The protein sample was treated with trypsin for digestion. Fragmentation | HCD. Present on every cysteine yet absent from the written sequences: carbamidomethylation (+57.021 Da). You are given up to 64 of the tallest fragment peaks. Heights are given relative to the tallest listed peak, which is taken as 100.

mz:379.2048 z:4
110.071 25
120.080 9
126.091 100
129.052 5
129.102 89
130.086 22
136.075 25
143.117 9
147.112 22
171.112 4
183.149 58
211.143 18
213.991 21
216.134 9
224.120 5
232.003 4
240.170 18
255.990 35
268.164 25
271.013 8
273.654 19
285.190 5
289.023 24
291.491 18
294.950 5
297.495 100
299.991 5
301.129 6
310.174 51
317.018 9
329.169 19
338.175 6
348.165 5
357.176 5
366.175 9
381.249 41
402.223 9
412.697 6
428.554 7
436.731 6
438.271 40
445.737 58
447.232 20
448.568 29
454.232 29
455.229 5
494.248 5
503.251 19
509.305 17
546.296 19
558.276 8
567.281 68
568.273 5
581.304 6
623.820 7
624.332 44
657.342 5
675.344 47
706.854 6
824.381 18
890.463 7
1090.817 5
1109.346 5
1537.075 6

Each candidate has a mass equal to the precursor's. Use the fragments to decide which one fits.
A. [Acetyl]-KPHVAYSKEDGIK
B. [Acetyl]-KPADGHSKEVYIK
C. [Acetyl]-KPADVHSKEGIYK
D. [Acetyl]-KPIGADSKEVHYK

Best fit: D
b and y ions that find a matching peak: 5 for A, 6 for B, 8 for C and 22 for D.

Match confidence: 0.99
Fragment annotation: y1 (147.11), y2 (310.17), y3 (447.23), y3^2 (224.12), y4 (546.30), y4^2 (273.65), y5 (675.34), y5^2 (338.18), y6^2 (402.22), y7 (890.46), y7^2 (445.74), y7^3 (297.50), y8^2 (503.25), y10^2 (567.28), y11^2 (623.82), y12^3 (448.57), b1 (171.11), b2 (268.16), b3 (381.25), b4 (438.27), b5 (509.31), b6 (624.33), y1-H2O (129.10), y1-NH3 (130.09), y5-H2O^2 (329.17), y7-H2O^2 (436.73), y8-H2O^2 (494.25), y10-H2O^2 (558.28), a1 (143.12), a2 (240.17), internal-PI-CO (183.15), internal-PI (211.14), internal-SK (216.13), internal-HY (301.13), internal-EVH-H2O (348.17), internal-IGAD (357.18), internal-EVH (366.18), immonium H (110.07), immonium Y (136.08)